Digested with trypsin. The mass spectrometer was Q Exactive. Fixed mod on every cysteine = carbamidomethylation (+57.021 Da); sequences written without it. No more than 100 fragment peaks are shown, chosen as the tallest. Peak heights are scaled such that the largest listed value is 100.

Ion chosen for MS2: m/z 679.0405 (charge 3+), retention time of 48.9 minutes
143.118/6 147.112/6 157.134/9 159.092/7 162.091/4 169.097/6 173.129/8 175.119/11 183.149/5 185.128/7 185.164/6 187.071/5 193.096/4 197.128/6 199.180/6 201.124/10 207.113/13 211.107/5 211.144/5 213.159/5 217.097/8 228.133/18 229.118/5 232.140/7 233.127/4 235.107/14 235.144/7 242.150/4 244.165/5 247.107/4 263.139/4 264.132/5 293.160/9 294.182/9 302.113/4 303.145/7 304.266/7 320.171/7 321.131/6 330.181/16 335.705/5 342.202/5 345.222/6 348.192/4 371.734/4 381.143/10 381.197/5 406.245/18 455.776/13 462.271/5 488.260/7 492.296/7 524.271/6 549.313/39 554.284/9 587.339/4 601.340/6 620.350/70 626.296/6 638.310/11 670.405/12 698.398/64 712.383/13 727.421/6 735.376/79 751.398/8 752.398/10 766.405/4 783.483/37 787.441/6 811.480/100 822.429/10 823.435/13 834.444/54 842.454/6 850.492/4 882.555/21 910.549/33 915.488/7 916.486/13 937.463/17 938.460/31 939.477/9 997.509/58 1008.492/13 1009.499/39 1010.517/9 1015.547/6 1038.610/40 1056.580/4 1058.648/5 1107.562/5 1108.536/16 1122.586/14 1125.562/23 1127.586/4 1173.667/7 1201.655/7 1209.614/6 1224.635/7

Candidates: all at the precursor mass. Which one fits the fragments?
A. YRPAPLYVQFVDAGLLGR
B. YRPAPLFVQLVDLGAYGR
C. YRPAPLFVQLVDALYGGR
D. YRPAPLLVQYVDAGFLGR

D, i.e. YRPAPLLVQYVDAGFLGR.

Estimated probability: 99%
Identified fragments: 169.097 -> internal PA | 175.119 -> y1 | 183.149 -> internal PL-CO | 185.164 -> internal LV-CO | 187.071 -> internal DA | 211.144 -> internal PL | 213.159 -> internal LV | 228.133 -> internal VQ | 232.140 -> y2 | 235.144 -> internal YV-CO | 263.139 -> internal YV | 293.160 -> b5 2+ | 303.145 -> b2-NH3 | 320.171 -> b2 | 345.222 -> y3 | 406.245 -> b7 2+ | 455.776 -> b8 2+ | 488.260 -> b4 | 492.296 -> y4 | 549.313 -> y5 | 554.284 -> y10-H2O 2+ | 601.340 -> b10 2+ | 620.350 -> y6 | 670.405 -> a6 | 698.398 -> b6 | 735.376 -> y7 | 783.483 -> a7 | 811.480 -> b7 | 834.444 -> y8 | 882.555 -> a8 | 910.549 -> b8 | 997.509 -> y9 | 1038.610 -> b9 | 1107.562 -> y10-H2O | 1108.536 -> y10-NH3 | 1125.562 -> y10 | 1224.635 -> y11